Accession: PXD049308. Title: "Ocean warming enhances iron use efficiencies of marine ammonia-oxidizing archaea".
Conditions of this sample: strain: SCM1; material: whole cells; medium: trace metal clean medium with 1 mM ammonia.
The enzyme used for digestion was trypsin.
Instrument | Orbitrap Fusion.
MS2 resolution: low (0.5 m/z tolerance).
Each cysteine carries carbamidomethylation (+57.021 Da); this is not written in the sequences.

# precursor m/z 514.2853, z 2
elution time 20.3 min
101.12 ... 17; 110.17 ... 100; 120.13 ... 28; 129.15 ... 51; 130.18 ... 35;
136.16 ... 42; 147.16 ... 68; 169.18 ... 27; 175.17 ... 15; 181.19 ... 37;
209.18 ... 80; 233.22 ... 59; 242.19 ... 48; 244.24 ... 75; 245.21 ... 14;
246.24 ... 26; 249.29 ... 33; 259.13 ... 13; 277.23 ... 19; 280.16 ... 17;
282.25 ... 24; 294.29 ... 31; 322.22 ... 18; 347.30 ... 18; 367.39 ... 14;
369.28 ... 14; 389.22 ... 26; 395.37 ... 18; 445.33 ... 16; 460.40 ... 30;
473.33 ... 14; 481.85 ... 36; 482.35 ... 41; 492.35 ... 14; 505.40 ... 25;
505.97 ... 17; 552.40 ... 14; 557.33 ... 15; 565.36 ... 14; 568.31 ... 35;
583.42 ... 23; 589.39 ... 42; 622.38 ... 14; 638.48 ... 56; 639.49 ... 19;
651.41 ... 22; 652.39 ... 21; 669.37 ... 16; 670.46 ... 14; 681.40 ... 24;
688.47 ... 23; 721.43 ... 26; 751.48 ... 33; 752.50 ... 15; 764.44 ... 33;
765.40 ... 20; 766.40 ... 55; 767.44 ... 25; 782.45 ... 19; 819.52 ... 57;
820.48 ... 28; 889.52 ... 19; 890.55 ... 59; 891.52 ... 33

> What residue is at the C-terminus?
Lysine, symbol K.

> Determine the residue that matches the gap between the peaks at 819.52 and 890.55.
The gap equals 71.03 and corresponds to alanine (A), which has a residue mass of 71.04.

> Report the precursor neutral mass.
1026.556 Da, found by subtracting 1.00728 from the m/z and multiplying the difference by 2.

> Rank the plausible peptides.
HAMLDLTVK, probability 99%

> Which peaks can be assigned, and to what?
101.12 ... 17 [unassigned]; 110.17 ... 100 [unassigned]; 120.13 ... 28 [unassigned]; 129.15 ... 51 [y1-H2O]; 130.18 ... 35 [unassigned];
136.16 ... 42 [unassigned]; 147.16 ... 68 [y1]; 169.18 ... 27 [unassigned]; 175.17 ... 15 [unassigned]; 181.19 ... 37 [a2];
209.18 ... 80 [b2]; 233.22 ... 59 [unassigned]; 242.19 ... 48 [unassigned]; 244.24 ... 75 [unassigned]; 245.21 ... 14 [unassigned];
246.24 ... 26 [y2]; 249.29 ... 33 [unassigned]; 259.13 ... 13 [unassigned]; 277.23 ... 19 [unassigned]; 280.16 ... 17 [unassigned];
282.25 ... 24 [unassigned]; 294.29 ... 31 [unassigned]; 322.22 ... 18 [b3-H2O]; 347.30 ... 18 [y3]; 367.39 ... 14 [unassigned];
369.28 ... 14 [unassigned]; 389.22 ... 26 [unassigned]; 395.37 ... 18 [unassigned]; 445.33 ... 16 [unassigned]; 460.40 ... 30 [y4];
473.33 ... 14 [unassigned]; 481.85 ... 36 [unassigned]; 482.35 ... 41 [unassigned]; 492.35 ... 14 [unassigned]; 505.40 ... 25 [precursor-H2O 2+];
505.97 ... 17 [unassigned]; 552.40 ... 14 [unassigned]; 557.33 ... 15 [y5-H2O]; 565.36 ... 14 [unassigned]; 568.31 ... 35 [b5];
583.42 ... 23 [unassigned]; 589.39 ... 42 [unassigned]; 622.38 ... 14 [unassigned]; 638.48 ... 56 [unassigned]; 639.49 ... 19 [unassigned];
651.41 ... 22 [unassigned]; 652.39 ... 21 [unassigned]; 669.37 ... 16 [unassigned]; 670.46 ... 14 [unassigned]; 681.40 ... 24 [b6];
688.47 ... 23 [y6]; 721.43 ... 26 [unassigned]; 751.48 ... 33 [unassigned]; 752.50 ... 15 [unassigned]; 764.44 ... 33 [b7-H2O];
765.40 ... 20 [b7-H2O M+1]; 766.40 ... 55 [unassigned]; 767.44 ... 25 [unassigned]; 782.45 ... 19 [b7]; 819.52 ... 57 [y7];
820.48 ... 28 [y7 M+1]; 889.52 ... 19 [unassigned]; 890.55 ... 59 [y8]; 891.52 ... 33 [y8 M+1]

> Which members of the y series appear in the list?
y1, y2, y3, y4, y6, y7 and y8.

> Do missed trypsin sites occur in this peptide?
No.